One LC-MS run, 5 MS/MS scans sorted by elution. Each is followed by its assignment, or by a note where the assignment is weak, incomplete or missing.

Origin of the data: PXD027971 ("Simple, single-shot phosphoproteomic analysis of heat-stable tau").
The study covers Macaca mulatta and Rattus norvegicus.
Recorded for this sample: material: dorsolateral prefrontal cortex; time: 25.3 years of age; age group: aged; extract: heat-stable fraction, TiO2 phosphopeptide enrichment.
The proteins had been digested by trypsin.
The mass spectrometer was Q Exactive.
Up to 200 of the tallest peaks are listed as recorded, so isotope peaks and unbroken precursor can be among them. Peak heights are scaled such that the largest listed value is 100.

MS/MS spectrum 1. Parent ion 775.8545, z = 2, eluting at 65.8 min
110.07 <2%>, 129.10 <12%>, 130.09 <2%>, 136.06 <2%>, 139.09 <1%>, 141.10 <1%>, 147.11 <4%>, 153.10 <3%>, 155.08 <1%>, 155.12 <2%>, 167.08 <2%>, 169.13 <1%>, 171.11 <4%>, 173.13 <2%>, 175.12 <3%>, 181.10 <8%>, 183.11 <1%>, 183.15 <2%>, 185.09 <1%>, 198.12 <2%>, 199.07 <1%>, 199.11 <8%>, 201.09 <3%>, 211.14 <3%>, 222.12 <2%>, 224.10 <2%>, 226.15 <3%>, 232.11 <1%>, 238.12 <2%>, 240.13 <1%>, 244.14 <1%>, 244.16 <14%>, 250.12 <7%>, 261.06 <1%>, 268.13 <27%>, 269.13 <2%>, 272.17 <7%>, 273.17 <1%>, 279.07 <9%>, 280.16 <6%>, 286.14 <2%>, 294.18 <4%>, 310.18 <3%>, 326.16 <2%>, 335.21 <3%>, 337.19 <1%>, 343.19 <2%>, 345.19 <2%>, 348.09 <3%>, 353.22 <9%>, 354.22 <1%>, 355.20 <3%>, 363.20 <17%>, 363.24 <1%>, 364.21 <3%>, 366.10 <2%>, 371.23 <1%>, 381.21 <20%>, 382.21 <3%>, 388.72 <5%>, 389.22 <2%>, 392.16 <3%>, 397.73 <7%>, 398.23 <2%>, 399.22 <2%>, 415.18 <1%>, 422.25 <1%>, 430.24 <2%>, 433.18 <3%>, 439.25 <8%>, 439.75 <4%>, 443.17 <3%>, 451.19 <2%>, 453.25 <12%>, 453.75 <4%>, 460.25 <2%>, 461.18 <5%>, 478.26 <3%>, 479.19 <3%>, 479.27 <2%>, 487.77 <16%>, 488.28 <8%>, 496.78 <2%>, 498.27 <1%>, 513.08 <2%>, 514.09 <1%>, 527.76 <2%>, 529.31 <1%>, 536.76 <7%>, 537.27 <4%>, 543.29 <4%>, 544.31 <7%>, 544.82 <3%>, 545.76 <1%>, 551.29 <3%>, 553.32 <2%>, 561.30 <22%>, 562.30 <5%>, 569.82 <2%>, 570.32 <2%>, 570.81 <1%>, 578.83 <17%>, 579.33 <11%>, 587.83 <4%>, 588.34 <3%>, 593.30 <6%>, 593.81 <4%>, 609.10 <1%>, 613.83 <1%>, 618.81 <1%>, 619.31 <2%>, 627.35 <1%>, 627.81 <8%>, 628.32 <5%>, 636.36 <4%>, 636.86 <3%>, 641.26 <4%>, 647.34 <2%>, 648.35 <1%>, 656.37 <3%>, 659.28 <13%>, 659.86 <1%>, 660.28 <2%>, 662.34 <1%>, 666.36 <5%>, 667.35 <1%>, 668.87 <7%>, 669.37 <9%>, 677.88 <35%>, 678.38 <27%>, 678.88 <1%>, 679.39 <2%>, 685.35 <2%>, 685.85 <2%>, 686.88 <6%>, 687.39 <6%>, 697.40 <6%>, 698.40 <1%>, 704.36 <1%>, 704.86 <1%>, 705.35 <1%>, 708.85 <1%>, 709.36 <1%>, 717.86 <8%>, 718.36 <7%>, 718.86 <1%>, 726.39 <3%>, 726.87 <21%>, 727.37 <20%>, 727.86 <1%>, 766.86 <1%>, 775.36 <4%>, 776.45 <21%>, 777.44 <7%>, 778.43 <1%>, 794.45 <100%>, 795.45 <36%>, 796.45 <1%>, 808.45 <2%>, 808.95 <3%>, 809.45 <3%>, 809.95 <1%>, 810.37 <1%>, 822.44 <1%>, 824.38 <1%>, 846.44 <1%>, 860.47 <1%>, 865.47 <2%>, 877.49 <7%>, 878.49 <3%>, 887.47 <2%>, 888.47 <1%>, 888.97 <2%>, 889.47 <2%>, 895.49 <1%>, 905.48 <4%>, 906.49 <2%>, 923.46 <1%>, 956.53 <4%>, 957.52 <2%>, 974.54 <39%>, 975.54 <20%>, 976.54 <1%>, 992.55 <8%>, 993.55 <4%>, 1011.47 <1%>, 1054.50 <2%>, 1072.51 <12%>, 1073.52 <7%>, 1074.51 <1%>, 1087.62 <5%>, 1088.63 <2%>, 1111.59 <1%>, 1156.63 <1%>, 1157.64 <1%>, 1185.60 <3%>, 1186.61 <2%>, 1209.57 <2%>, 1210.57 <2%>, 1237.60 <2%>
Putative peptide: T[Phospho]PSLPT[Phospho]PPAREPK
Posterior probability: 98%
Peaks accounted for: 147.11: y1 | 244.16: y2 | 529.31: y4 | 697.40: y6 | 794.45: y7 | 397.73: y7^2 | 1072.51: y9 | 536.76: y9^2 | 1185.60: y10 | 593.30: y10^2 | 685.35: y12^2 | 279.07: b2 | 366.10: b3 | 479.19: b4 | 129.10: y1-H2O | 130.09: y1-NH3 | 226.15: y2-H2O | 355.20: y3-H2O | 388.72: y7-H2O^2 | 877.49: y8-H3PO4 | 439.25: y8-H3PO4^2 | 974.54: y9-H3PO4 | 1054.50: y9-H2O | 487.77: y9-H3PO4^2 | 527.76: y9-H2O^2 | 1087.62: y10-H3PO4 | 544.31: y10-H3PO4^2 | 587.83: y11-H3PO4^2 | 627.81: y11-H2O^2 | 636.36: y12-H3PO4^2 | 181.10: b2-H3PO4 | 261.06: b2-H2O | 268.13: b3-H3PO4 | 348.09: b3-H2O | 381.21: b4-H3PO4 | 461.18: b4-H2O | 478.26: b5-H3PO4 | 659.28: b6-H3PO4 | 1209.57: b11-H3PO4 | 451.19: a4 | 726.87: prec-H3PO4^2 | 167.08: internal-PS-H2O | 183.15: internal-LP-CO | 185.09: internal-PS | 211.14: internal-LP | 392.16: internal-LPT[Phospho] | 422.25: internal-PPAR | 551.29: internal-PPARE | 648.35: internal-PPAREP | 269.13: b3-H3PO4 isotope | 382.21: b4-H3PO4 isotope | 389.22: y7-H2O^2 isotope | 398.23: y7^2 isotope | 439.75: y8-H3PO4^2 isotope | 479.27: b5-H3PO4 isotope | 488.28: y9-H3PO4^2 isotope | 537.27: y9^2 isotope | 544.82: y10-H3PO4^2 isotope | 588.34: y11-H3PO4^2 isotope | 593.81: y10^2 isotope | 628.32: y11-H2O^2 isotope | 636.86: y12-H3PO4^2 isotope | 660.28: b6-H3PO4 isotope | 685.85: y12^2 isotope | 698.40: y6 isotope | 727.37: prec-H3PO4^2 isotope | 727.86: prec-H3PO4^2 2nd isotope | 795.45: y7 isotope | 796.45: y7 2nd isotope | 878.49: y8-H3PO4 isotope | 975.54: y9-H3PO4 isotope | 976.54: y9-H3PO4 2nd isotope | 1073.52: y9 isotope | 1088.63: y10-H3PO4 isotope | 1186.61: y10 isotope | 1210.57: b11-H3PO4 isotope

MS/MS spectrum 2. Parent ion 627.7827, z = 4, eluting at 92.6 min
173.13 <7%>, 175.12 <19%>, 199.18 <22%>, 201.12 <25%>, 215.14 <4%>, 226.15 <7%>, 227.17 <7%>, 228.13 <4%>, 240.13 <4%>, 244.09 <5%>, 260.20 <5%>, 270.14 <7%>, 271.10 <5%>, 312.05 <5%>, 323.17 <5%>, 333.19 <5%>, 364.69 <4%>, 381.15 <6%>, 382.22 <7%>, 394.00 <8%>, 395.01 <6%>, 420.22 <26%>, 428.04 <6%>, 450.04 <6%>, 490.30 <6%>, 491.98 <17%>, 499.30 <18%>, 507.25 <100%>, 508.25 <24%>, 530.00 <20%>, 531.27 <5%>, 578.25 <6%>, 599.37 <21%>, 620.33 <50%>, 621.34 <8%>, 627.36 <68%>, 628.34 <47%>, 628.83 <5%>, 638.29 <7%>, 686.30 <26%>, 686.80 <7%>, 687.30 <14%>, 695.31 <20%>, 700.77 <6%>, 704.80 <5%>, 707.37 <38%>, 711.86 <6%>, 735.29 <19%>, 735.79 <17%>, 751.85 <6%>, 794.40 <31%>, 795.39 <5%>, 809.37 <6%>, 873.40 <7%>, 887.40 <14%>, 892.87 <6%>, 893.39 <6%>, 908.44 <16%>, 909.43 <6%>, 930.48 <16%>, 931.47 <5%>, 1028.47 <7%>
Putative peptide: RGVSGDRDENS[Phospho]FSLNSSLSSSAR
Posterior probability: 60%
Alternative assignments: RGVS[Phospho]GDRDENSFSLNSSLSSSAR 25%; RGVSGDRDENSFS[Phospho]LNSSLSSSAR 10%
Peaks accounted for, taking the likeliest candidate: 175.12: y1 | 333.19: y3 | 420.22: y4 | 507.25: y5 | 620.33: y6 | 707.37: y7 | 794.40: y8 | 908.44: y9 | 364.69: b7^2 | 382.22: b4-H2O | 578.25: b11-H3PO4^2 | 695.31: b13-H3PO4^2 | 735.29: b13-H2O^2 | 751.85: b14-H3PO4^2 | 892.87: b16-NH3^2 | 173.13: internal-SL-CO | 201.12: internal-SL | 228.13: internal-LN | 244.09: internal-EN | 508.25: y5 isotope | 621.34: y6 isotope | 735.79: b13-H2O^2 isotope

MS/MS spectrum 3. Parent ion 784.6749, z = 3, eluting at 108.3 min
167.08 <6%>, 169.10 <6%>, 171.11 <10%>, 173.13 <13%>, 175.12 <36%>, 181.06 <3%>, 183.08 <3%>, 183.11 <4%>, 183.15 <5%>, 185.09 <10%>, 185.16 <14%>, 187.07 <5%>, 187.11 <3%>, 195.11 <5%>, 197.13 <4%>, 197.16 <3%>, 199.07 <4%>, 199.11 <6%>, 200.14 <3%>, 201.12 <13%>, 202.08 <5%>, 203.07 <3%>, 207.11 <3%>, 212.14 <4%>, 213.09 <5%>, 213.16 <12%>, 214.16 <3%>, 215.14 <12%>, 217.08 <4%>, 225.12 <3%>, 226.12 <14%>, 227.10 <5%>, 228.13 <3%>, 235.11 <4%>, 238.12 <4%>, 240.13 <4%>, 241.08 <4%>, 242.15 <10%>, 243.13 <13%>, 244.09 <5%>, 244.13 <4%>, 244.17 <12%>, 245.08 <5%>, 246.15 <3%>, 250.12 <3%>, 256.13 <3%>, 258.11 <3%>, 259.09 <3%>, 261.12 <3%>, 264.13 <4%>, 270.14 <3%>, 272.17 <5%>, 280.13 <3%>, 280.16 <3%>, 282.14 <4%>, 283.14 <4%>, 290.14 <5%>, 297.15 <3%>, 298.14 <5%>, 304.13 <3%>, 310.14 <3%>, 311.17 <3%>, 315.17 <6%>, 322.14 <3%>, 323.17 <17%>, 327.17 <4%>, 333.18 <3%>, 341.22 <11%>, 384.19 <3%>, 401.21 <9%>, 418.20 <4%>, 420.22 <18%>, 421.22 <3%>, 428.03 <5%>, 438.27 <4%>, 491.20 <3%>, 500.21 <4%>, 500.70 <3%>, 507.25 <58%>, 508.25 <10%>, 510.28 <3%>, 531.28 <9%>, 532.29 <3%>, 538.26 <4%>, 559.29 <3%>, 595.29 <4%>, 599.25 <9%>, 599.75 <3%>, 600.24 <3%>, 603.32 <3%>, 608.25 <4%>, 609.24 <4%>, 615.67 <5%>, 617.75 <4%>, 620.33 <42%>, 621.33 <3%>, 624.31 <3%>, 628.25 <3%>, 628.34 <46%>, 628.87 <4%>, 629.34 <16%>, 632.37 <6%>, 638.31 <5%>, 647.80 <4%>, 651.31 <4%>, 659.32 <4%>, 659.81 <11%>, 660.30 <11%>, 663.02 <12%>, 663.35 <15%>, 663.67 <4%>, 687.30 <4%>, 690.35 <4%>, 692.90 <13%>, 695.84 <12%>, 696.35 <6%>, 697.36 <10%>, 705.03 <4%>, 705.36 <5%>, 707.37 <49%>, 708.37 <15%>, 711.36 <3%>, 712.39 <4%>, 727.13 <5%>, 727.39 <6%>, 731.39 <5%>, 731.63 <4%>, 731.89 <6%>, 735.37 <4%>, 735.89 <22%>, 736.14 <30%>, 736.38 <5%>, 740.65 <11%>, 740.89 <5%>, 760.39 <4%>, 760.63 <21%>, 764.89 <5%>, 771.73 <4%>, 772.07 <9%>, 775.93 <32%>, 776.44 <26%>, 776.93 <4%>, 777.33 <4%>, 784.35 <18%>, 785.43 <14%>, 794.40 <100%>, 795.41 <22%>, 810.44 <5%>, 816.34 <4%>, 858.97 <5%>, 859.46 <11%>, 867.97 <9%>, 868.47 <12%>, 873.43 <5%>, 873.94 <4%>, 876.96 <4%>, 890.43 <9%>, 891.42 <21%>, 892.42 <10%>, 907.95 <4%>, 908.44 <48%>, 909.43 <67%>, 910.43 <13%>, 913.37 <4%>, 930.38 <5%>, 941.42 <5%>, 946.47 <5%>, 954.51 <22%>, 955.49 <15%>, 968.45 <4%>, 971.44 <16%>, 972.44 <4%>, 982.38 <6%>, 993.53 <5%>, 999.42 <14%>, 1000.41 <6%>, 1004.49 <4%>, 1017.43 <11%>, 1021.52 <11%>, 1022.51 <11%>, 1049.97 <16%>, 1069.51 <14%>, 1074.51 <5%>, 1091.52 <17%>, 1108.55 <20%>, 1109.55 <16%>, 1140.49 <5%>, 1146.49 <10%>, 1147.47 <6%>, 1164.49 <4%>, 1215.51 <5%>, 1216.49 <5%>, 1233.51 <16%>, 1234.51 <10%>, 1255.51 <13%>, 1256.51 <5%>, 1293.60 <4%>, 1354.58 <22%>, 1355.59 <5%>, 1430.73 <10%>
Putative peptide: GVSGDRDENS[Phospho]FSLNSSLSSSAR
Posterior probability: 75%
Alternative assignments: GVS[Phospho]GDRDENSFSLNSSLSSSAR 15%; GVSGDRDENSFS[Phospho]LNSSLSSSAR 10%
Peaks accounted for, taking the likeliest candidate: 175.12: y1 | 246.15: y2 | 333.18: y3 | 420.22: y4 | 507.25: y5 | 620.33: y6 | 707.37: y7 | 794.40: y8 | 908.44: y9 | 1021.52: y10 | 1108.55: y11 | 244.13: b3 | 687.30: b7 | 816.34: b8 | 930.38: b9 | 603.32: y6-NH3 | 890.43: y9-H2O | 891.42: y9-NH3 | 1004.49: y10-NH3 | 1091.52: y11-NH3 | 1017.43: y18-H2O^2 | 226.12: b3-H2O | 283.14: b4-H2O | 913.37: b9-NH3 | 999.42: b10-H3PO4 | 500.21: b10-H3PO4^2 | 1233.51: b12-H3PO4 | 297.15: internal-SLN-H2O | 315.17: internal-SLN | 421.22: y4 isotope | 508.25: y5 isotope | 708.37: y7 isotope | 892.42: y9-NH3 isotope | 1000.41: b10-H3PO4 isotope | 1109.55: y11 isotope | 1234.51: b12-H3PO4 isotope

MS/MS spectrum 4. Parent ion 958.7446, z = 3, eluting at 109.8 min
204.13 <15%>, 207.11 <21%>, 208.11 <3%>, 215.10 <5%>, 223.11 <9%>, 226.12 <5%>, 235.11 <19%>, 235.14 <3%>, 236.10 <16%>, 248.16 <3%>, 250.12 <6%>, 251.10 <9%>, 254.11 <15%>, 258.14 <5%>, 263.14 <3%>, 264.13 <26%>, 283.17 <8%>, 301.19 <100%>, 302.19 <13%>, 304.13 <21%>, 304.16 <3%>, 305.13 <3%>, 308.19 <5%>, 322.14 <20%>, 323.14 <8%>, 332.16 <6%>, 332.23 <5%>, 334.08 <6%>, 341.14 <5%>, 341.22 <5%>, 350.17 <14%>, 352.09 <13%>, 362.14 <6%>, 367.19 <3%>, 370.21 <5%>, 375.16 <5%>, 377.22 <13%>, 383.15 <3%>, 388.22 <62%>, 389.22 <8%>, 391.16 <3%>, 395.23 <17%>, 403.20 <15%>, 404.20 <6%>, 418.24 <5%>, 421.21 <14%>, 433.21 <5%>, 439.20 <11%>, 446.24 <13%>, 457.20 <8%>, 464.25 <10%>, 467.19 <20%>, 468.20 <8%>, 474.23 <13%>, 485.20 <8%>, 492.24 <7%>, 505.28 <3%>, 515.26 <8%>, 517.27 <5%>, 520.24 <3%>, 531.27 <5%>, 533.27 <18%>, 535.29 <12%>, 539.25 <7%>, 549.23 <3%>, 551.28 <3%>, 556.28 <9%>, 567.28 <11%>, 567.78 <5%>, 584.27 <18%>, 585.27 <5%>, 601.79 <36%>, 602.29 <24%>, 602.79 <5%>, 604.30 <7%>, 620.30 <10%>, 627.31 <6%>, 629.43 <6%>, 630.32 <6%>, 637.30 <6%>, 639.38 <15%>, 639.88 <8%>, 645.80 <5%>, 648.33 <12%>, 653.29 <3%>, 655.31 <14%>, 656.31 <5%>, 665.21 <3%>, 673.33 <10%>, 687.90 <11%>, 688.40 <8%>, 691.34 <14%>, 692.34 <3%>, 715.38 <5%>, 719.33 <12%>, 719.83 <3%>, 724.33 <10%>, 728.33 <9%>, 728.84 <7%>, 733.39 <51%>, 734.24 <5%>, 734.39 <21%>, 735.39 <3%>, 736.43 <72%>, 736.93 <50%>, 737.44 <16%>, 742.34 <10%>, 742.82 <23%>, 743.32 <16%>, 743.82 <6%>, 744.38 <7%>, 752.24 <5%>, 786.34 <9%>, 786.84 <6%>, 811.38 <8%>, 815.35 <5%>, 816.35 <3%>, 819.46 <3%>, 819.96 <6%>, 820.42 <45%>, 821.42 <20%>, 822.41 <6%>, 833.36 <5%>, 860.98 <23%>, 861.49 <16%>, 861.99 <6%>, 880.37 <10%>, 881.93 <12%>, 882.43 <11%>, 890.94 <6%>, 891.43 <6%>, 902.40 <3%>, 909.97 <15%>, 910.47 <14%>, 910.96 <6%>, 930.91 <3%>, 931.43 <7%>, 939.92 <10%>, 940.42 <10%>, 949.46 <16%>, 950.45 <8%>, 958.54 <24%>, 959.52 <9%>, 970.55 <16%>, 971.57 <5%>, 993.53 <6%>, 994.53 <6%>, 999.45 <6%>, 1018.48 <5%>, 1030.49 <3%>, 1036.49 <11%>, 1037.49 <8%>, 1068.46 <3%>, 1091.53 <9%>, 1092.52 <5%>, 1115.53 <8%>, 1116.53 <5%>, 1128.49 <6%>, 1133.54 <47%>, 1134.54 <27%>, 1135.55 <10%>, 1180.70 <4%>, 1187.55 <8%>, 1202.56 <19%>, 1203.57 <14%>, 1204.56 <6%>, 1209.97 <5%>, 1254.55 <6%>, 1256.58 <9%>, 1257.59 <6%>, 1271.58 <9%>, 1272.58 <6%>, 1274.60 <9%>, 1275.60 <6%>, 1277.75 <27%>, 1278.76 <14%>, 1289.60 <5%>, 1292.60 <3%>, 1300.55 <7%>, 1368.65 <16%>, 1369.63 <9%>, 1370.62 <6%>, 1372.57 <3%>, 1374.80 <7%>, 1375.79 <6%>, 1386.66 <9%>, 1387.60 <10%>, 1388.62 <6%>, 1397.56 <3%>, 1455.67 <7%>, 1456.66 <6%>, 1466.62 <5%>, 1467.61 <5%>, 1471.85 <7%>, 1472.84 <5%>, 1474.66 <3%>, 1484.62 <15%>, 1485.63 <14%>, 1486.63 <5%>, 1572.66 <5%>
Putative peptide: AYSYVASSS[Phospho]PPLSPSS[Phospho]PSESPTFSPGK
Posterior probability: 85%
Alternative assignments: AYSYVASS[Phospho]SPPLSPSS[Phospho]PSESPTFSPGK 10%
Peaks accounted for, taking the likeliest candidate: 204.13: y2 | 301.19: y3 | 388.22: y4 | 535.29: y5 | 733.39: y7 | 367.19: y7^2 | 820.42: y8 | 949.46: y9 | 1036.49: y10 | 1133.54: y11 | 567.28: y11^2 | 1300.55: y12 | 1484.62: y14 | 742.82: y14^2 | 786.34: y15^2 | 939.92: y18^2 | 235.11: b2 | 322.14: b3 | 485.20: b4 | 584.27: b5 | 655.31: b6 | 742.34: b7 | 283.17: y3-H2O | 370.21: y4-H2O | 517.27: y5-H2O | 715.38: y7-H2O | 1018.48: y10-H2O | 1115.53: y11-H2O | 1202.56: y12-H3PO4 | 601.79: y12-H3PO4^2 | 1289.60: y13-H3PO4 | 1466.62: y14-H2O | 890.94: y18-H3PO4^2 | 930.91: y18-H2O^2 | 304.13: b3-H2O | 467.19: b4-H2O | 637.30: b6-H2O | 724.33: b7-H2O | 1292.60: b13-H3PO4 | 1372.57: b13-H2O | 207.11: a2 | 457.20: a4 | 556.28: a5 | 627.31: a6 | 223.11: internal-YS-CO | 235.14: internal-YV-CO | 251.10: internal-YS | 258.14: internal-VAS | 263.14: internal-YV | 308.19: internal-PPL | 332.16: internal-FSP | 334.08: internal-SS[Phospho]P-H2O | 350.17: internal-SYV | 352.09: internal-SS[Phospho]P | 395.23: internal-PPLS | 421.21: internal-SYVA | 433.21: internal-SPTF | 665.21: internal-PSS[Phospho]PSE | 302.19: y3 isotope | 389.22: y4 isotope | 567.78: y11^2 isotope | 585.27: b5 isotope | 602.29: y12-H3PO4^2 isotope | 602.79: y12-H3PO4^2 2nd isotope | 656.31: b6 isotope | 734.39: y7 isotope | 735.39: y7 2nd isotope | 743.32: y14^2 isotope | 743.82: y14^2 2nd isotope | 786.84: y15^2 isotope | 821.42: y8 isotope | 940.42: y18^2 isotope | 1037.49: y10 isotope | 1116.53: y11-H2O isotope | 1134.54: y11 isotope | 1135.55: y11 2nd isotope | 1203.57: y12-H3PO4 isotope | 1467.61: y14-H2O isotope | 1485.63: y14 isotope | 1486.63: y14 2nd isotope

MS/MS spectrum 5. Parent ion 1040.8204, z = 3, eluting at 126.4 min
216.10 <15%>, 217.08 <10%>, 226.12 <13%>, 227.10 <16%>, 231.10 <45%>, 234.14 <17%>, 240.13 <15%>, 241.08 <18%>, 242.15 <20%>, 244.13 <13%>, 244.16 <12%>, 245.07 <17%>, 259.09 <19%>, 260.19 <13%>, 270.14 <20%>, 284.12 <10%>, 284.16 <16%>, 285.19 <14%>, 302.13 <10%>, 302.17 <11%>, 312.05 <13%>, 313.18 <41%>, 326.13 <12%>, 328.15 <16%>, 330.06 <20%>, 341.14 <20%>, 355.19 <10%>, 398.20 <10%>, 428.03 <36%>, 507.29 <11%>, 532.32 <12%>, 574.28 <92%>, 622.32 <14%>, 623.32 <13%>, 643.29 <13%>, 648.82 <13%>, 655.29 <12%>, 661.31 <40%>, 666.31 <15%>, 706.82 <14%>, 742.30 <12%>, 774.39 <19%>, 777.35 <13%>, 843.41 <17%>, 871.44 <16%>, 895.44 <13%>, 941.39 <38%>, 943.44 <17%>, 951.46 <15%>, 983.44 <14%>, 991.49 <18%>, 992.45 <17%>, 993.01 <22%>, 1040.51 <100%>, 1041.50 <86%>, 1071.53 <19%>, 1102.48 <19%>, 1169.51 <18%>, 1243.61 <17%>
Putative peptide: AGLAPETPETPAGASETAQATDLS[Phospho]LSPGGESK
Posterior probability: 85%
Peaks accounted for: 234.14: y2 | 574.28: y6 | 661.31: y7 | 774.39: y8 | 941.39: y9 | 1169.51: y11 | 242.15: b3 | 313.18: b4 | 643.29: y7-H2O | 843.41: y9-H3PO4 | 1071.53: y11-H3PO4 | 1243.61: y13-H3PO4 | 622.32: b7-H2O | 285.19: a4 | 216.10: internal-GAS | 226.12: internal-PAG | 270.14: internal-TPA | 284.12: internal-ETA-H2O | 302.13: internal-ETA | 328.15: internal-PET | 341.14: internal-PGGE | 655.29: internal-PETPET